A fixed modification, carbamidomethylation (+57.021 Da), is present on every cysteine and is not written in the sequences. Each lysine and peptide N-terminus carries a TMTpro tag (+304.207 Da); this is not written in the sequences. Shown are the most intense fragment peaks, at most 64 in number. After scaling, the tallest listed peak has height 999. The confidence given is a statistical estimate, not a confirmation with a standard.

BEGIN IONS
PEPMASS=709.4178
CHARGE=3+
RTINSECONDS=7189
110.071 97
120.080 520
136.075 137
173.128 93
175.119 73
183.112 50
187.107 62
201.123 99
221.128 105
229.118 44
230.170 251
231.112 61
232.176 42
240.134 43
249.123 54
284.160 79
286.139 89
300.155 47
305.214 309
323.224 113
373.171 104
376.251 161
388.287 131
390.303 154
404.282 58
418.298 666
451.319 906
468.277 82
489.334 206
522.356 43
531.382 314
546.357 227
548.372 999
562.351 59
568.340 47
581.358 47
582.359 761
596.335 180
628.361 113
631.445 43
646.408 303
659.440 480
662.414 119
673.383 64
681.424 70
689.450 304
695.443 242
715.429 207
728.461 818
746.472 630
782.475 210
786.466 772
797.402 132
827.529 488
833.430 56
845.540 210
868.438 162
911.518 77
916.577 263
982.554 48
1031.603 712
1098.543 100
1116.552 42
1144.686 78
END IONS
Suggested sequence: AIGLSVADLAESIMK - very high
Molecular formula: C82[13C]14H166N18[15N]4O28S; Intensity explained: 52%; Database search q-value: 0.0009; Source protein: L-lactate dehydrogenase A chain (Ldha, P06151); Species: Mus musculus; Observed mass: 2125.232 Da; Residues whose order the peaks leave open: none
Labelled peaks: internal LS-CO at 173.128; internal LS-H2O at 183.112; internal SV at 187.107; internal LS at 201.123; internal DL at 229.118; internal VAD at 286.139; internal ADL at 300.155; cleaved tag at 305.214; internal SVAD at 373.171; b1 at 376.251; y1 at 451.319; b2 at 489.334; b3 at 546.357; y2 at 582.359; a4 at 631.445; b4 at 659.440; y3 at 695.443; b5-H2O at 728.461; b5 at 746.472; y4 at 782.475; b6-H2O at 827.529; b6 at 845.540; y5 at 911.518; b7 at 916.577; y6 at 982.554; b8 at 1031.603; b9 at 1144.686

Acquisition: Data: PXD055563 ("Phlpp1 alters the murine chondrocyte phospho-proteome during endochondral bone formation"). The specimen is from Mus musculus. Sample conditions: material: chondrocytes; extract: total protein (unenriched); fraction: 01. The peptides come from proteins digested with trypsin. Instrument | Orbitrap Fusion Lumos.